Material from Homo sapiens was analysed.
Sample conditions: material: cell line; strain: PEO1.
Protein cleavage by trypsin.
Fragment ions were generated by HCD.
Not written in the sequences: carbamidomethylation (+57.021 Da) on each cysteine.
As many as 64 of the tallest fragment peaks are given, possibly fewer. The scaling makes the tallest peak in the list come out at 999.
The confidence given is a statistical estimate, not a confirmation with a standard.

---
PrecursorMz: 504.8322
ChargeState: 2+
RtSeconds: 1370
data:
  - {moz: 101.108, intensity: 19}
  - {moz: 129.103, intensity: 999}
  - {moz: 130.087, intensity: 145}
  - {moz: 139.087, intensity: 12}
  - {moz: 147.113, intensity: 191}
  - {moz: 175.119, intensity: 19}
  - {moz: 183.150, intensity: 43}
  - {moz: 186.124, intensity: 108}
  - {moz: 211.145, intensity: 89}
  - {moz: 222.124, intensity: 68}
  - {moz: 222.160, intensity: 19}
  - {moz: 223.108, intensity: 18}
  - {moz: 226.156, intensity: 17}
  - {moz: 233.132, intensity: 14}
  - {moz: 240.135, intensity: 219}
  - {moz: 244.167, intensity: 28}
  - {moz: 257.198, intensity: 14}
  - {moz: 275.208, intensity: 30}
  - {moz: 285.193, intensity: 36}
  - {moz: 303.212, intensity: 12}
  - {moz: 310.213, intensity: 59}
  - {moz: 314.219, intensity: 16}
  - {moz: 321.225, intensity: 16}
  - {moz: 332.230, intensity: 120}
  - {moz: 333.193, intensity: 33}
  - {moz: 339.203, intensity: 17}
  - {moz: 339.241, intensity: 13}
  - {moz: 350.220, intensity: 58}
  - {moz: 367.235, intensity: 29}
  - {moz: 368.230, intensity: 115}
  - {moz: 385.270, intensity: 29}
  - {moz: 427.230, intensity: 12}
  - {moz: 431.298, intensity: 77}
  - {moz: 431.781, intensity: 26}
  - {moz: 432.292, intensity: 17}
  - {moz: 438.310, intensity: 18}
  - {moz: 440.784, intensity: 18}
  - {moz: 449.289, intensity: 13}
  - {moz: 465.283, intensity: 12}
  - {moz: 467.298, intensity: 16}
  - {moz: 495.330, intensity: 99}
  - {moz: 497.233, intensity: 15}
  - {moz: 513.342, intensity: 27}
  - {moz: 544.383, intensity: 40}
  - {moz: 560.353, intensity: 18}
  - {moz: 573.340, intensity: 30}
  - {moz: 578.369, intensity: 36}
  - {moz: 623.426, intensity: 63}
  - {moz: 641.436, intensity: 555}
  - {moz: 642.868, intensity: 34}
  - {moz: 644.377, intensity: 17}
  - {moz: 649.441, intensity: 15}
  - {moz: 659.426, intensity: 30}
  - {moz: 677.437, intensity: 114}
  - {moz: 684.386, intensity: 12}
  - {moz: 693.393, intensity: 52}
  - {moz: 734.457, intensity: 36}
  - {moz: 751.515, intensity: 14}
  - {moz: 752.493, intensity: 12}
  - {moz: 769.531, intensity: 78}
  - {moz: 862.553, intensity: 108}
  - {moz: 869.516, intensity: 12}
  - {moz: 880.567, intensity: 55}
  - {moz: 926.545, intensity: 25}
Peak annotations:
ion	m/z
y1	147.113
y2	275.208
y3	332.230
y4	431.298
y5	544.383
y6	641.436
y6²⁺	321.225
y7	769.531
y7²⁺	385.270
b2	240.135
b3	368.230
b4	465.283
b5	578.369
b6	677.437
b7	734.457
b8	862.553
b8²⁺	431.781
y1-H2O	129.103
y1-NH3	130.087
y2-H2O	257.198
y3-H2O	314.219
b2-H2O	222.124
b2-NH3	223.108
b3-H2O	350.220
b5-H2O	560.353
b6-H2O	659.426
a6	649.441
int. PL-CO	183.150
int. GK	186.124
int. PL	211.145
int. KP	226.156
int. VGK	285.193
int. PLV	310.213
int. KPL	339.241
int. PLVG	367.235
int. KPLV	438.310
int. PLVGK	495.330
immonium K	101.108
Proposed peptide: (pyro)-QKKPLVGKK (prob. 0.99)
Formula: C47H85N13O11
Theoretical neutral mass: 1007.6492 Da
Intensity explained: 86%
Protein match: Large ribosomal subunit protein uL4 (RPL4, P36578)
Residues: 392-400
Stretches of unproven order: Q1-K2